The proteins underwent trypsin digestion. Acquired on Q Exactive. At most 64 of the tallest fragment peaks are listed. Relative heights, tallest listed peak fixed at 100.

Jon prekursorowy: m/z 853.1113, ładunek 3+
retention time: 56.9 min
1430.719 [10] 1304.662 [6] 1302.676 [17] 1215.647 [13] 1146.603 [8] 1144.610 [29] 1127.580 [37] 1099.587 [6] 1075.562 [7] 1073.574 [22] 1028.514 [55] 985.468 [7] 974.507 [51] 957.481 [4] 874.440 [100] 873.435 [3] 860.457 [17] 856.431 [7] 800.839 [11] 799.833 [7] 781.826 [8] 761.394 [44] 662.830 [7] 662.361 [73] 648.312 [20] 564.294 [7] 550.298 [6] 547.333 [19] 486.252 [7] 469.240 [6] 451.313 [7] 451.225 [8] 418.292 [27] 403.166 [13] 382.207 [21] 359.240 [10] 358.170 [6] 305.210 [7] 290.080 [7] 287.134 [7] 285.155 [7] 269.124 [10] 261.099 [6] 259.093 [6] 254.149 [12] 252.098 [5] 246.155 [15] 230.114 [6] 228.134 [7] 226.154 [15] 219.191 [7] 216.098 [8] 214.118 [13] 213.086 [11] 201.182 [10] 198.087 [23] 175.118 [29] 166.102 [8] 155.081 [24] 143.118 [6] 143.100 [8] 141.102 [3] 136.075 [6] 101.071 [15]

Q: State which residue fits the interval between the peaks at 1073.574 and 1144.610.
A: Gap 71.036: alanine (A), residue mass 71.037.

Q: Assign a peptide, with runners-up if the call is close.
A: [+304.2054]-LEDPDPGVQSAAVNVIC[+57.0215]ELAR
Match confidence: 0.99

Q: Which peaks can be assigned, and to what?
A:
ion	m/z
Q immonium	101.071
internal PG	155.081
y1	175.118
internal QS-H2O	198.087
internal DP	213.086
internal VN	214.118
internal QS	216.098
internal VQ	228.134
internal SAA	230.114
y2	246.155
internal PGV	254.149
internal QSA-H2O	269.124
internal GVQ	285.155
internal QSA	287.134
internal C[+57.0215]E	290.080
cleaved tag	305.210
internal QSAA	358.170
y3	359.240
internal PGVQ	382.207
internal IC[+57.0215]E	403.166
b1	418.292
internal PGVQS	469.240
b2	547.333
y10-NH3++	564.294
y5	648.312
b3	662.361
y6	761.394
b5-H2O	856.431
y7	860.457
b5	874.440
y8-NH3	957.481
y8	974.507
b7	1028.514
y9	1073.574
a8	1099.587
b8	1127.580
y10	1144.610
y11	1215.647
y12	1302.676
y13	1430.719

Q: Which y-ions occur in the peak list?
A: y1, y2, y3, y5, y6, y7, y8, y9, y10, y11, y12 and y13.

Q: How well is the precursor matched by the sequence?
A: Calculated m/z: 853.1126; error: -1.6 ppm.

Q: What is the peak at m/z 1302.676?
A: The signal at m/z 1302.676 corresponds to y12, namely the last 12 residues (SAAVNVICELAR), charge 1+.